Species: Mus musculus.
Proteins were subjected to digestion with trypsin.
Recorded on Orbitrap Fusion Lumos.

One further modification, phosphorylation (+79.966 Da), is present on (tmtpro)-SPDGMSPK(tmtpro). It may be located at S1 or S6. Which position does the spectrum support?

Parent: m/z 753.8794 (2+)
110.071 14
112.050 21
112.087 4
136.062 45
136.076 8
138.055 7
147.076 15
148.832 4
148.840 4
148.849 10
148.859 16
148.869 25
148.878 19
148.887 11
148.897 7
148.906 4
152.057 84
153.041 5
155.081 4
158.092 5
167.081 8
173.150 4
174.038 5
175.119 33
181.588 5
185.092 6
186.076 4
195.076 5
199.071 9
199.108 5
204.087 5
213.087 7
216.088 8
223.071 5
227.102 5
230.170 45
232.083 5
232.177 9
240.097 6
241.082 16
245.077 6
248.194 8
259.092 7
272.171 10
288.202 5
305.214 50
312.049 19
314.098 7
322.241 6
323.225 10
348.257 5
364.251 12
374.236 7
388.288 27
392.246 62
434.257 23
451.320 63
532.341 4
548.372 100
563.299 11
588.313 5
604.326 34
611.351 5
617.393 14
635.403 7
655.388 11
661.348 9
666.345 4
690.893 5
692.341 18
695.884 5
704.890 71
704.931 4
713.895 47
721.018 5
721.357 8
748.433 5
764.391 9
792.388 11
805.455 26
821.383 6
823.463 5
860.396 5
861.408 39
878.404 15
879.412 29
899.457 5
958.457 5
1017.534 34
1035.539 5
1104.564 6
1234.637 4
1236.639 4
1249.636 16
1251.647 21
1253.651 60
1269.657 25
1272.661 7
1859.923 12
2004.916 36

Assigned site S6: (tmtpro)-SPDGMS(ph)PK(tmtpro). b1 at 392.246, b3 at 604.326 and b5 at 792.388 can be explained by S6 but not by S1.

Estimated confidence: confident
Peaks accounted for: 305.214 is cleaved tag, 364.251 is a1, 392.246 is b1, 451.320 is y1, 548.372 is y2, 604.326 is b3, 617.393 is y3-H3PO4, 661.348 is b4, 704.890 is precursor-H3PO4^2, 748.433 is y4-H3PO4, 764.391 is a5, 792.388 is b5, 805.455 is y5-H3PO4, 861.408 is b6-H3PO4, 958.457 is b7-H3PO4, 1017.534 is y7-H3PO4